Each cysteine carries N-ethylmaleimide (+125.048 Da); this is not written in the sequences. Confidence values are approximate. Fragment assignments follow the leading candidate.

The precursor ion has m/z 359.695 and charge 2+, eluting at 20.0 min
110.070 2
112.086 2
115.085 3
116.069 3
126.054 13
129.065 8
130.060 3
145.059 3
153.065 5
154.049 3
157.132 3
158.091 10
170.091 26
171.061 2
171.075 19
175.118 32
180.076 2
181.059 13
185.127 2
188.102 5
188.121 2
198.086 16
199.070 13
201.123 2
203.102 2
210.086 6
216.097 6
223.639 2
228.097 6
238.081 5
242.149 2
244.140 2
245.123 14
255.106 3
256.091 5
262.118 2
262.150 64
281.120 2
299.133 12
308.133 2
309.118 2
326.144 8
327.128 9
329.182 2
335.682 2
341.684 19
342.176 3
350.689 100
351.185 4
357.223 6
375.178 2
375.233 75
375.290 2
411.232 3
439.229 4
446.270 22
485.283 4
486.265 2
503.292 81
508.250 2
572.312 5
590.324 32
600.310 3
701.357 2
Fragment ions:
* 175.118 = y1
* 262.150 = y2
* 375.233 = y3
* 446.270 = y4
* 223.639 = y4^2
* 503.292 = y5
* 590.324 = y6
* 216.097 = b2
* 158.091 = y1-NH3
* 244.140 = y2-H2O
* 357.223 = y3-H2O
* 485.283 = y5-H2O
* 486.265 = y5-NH3
* 572.312 = y6-H2O
* 198.086 = b2-H2O
* 199.070 = b2-NH3
* 255.106 = b3-H2O
* 256.091 = b3-NH3
* 326.144 = b4-H2O
* 327.128 = b4-NH3
* 439.229 = b5-H2O
* 188.102 = a2
* 245.123 = a3
* 350.689 = prec-H2O^2
* 351.185 = prec-NH3^2
* 129.065 = int GA
* 145.059 = int SG
* 157.132 = int AL-CO
* 185.127 = int AL
* 201.123 = int LS
* 242.149 = int GAL
* 329.182 = int SGAL
* 112.086 = R-NH3 immonium
Sequence: QSGALSR
Conf.: firm, 99%
PTMs: none
Theoretical neutral mass: 717.3770 Da
Share of listed intensity explained: 76%
Bond coverage: 6 of 6
Observed mass: 717.375 Da
Peptide ends: one end was not made by the enzyme
Residues whose order the peaks leave open: none

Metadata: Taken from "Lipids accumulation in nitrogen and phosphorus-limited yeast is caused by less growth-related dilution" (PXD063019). The study's record names Yarrowia lipolytica and Rhodotorula toruloides. Sample conditions: strain: IFO0880; material: cells; method: label-free data-dependent acquisition, Orbitrap Fusion Lumos. Proteolytic enzyme: trypsin. Fragmentation by HCD.